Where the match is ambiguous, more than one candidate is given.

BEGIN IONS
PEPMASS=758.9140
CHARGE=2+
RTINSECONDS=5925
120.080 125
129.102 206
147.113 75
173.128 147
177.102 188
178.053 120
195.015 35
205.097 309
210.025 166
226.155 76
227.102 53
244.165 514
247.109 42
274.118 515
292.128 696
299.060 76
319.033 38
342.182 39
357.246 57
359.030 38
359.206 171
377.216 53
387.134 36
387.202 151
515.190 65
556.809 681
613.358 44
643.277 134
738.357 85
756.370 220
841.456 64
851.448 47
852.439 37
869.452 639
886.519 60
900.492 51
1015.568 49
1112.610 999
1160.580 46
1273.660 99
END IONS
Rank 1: GFSIPEC[Carbamidomethyl]QKLLPK
ID confidence: high
Calculated monoisotopic mass: 1515.8119 Da
Matched intensity: 71%
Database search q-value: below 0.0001
Protein match: Citrate synthase, mitochondrial (CS, O75390)
Position in protein: 95-107
What each peak is:
120.080 → immonium F
129.102 → y1-18
147.113 → y1
177.102 → a2
205.097 → b2
226.155 → y2-18
227.102 → PE internal
244.165 → y2
274.118 → b3-18
292.128 → b3
357.246 → y3
387.134 → PEC[Carbamidomethyl] internal
387.202 → b4-18
515.190 → PEC[Carbamidomethyl]Q internal
556.809 → y9(2+)
756.370 → PEC[Carbamidomethyl]QKL internal
886.519 → y7
1112.610 → y9
1160.580 → b10
1273.660 → b11

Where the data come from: Species listed for the study: Homo sapiens and Mus musculus. Enzyme used for proteolysis: trypsin. The spectra were recorded on Q Exactive.